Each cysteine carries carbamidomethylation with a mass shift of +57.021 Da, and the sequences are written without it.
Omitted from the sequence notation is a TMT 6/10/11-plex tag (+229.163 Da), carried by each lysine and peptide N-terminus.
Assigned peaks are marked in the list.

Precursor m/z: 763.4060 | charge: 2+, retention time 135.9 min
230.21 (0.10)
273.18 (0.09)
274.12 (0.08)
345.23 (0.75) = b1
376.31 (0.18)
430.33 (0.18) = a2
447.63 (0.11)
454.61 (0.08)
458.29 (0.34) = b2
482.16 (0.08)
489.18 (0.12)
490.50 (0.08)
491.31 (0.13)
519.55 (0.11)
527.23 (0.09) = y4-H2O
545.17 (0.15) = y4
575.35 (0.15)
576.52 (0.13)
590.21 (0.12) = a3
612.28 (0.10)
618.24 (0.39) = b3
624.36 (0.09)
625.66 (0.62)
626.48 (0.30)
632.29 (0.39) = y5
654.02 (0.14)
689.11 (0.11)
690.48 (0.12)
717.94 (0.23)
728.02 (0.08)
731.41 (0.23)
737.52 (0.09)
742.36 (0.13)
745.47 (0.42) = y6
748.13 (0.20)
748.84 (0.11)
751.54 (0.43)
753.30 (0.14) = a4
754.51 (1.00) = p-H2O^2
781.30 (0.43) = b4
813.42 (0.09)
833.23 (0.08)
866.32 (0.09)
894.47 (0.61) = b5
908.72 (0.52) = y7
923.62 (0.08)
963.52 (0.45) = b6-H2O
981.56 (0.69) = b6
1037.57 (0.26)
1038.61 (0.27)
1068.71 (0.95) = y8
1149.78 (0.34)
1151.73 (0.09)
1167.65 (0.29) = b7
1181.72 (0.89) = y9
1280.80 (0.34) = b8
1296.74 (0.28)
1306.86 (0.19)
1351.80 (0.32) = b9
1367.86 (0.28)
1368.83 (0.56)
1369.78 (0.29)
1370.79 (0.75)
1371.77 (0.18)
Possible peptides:
#1 DICYLSWLAR (0.99)
Modified residues: only the fixed ones
Molecular formula: C67[13C]4H109N16[15N]O18S
Precursor mass error: +0.8 ppm
Intensity explained: 53%
Bonds covered: 9 of 9
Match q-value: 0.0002
Source protein: Intraflagellar transport protein 56 (PAPYR_3056, A0ABQ8URU3)
Taxon: Paratrimastix pyriformis
Measured neutral mass: 1524.797 Da
Order not shown by the fragments: none

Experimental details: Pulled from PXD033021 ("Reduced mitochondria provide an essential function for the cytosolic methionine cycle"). Sample source (organism): Paratrimastix pyriformis. Recorded for this sample: material: cells; tmt channels: differential centrifugation subcellular fractions (LOPIT). Digested with trypsin. Instrument: Orbitrap Fusion, CID. Fragment tolerance: 0.5 m/z.